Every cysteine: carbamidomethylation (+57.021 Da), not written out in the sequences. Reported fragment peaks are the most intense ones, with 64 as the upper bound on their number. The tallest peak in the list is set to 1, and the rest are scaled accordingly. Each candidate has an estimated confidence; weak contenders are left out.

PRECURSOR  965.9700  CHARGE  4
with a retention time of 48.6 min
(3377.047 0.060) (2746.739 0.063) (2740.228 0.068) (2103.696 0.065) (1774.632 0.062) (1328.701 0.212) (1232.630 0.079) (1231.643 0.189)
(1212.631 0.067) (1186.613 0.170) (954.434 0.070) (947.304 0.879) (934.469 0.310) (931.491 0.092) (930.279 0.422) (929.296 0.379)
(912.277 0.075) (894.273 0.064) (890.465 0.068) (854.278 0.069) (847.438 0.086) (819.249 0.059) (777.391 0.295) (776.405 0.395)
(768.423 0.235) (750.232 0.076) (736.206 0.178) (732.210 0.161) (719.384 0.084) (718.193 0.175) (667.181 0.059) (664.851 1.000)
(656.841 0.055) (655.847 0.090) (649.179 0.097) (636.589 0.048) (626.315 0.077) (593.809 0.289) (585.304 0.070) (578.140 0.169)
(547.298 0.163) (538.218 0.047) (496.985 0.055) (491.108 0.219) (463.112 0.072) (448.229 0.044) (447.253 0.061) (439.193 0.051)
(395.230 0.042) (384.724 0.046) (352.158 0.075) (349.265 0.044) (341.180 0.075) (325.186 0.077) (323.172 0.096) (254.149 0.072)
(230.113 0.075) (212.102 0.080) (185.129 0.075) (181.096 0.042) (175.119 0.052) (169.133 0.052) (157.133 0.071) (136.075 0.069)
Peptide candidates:
#1 ALASIYSPDHTNNSFSSNPSTPVGSPPSLSAGTAVWSR with an M+1 precursor (0.80)
Precursor neutral mass: 3859.851 Da (M+1 peak)
Peak identities: 136.075 imm(Y), 157.133 a2, 175.119 y1, 185.129 b2, 212.102 int AGT-H2O, 230.113 int AGT, 254.149 int PVG, 325.186 b4-H2O, 341.180 int PVGS, 395.230 int PPSL, 448.229 y3, 547.298 y4, 655.847 y13-H2O++, 664.851 y13++, 719.384 y6, 776.405 y7, 847.438 y8, 934.469 y9, 1231.643 y12, 1328.701 y13

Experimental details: Derived from Homo sapiens. Digestion protease: trypsin. Ions fragmented via HCD.